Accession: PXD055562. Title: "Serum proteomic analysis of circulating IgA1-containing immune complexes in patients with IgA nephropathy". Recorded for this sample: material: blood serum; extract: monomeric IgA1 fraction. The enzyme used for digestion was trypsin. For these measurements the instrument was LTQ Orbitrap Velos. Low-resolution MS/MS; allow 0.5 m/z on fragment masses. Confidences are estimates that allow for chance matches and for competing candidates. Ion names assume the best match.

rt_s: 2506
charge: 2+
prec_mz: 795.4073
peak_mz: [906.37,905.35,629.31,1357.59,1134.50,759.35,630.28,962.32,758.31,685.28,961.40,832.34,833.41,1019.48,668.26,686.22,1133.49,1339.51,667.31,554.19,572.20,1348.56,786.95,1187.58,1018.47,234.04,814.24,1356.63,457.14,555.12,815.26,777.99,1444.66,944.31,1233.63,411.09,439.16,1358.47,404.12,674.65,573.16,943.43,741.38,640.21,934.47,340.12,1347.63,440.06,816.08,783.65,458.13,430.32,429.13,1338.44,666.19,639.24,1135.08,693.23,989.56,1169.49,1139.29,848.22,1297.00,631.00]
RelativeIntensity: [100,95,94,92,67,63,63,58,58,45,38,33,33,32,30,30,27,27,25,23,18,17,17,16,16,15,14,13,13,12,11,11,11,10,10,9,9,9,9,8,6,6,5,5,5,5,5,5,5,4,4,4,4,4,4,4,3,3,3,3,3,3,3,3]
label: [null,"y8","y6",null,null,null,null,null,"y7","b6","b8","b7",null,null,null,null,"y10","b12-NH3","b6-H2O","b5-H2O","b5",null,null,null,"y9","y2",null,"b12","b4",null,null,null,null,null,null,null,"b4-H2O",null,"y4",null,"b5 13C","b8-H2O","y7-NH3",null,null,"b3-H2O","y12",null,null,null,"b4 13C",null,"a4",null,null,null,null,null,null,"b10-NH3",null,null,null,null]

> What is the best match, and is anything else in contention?
EIDVDIFEPQGISK, 0.99

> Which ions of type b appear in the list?
b4, b5, b6, b7, b8 and b12.

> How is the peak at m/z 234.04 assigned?
The identity of the m/z 234.04 peak is y2: the last 2 residues (SK), charge 1+.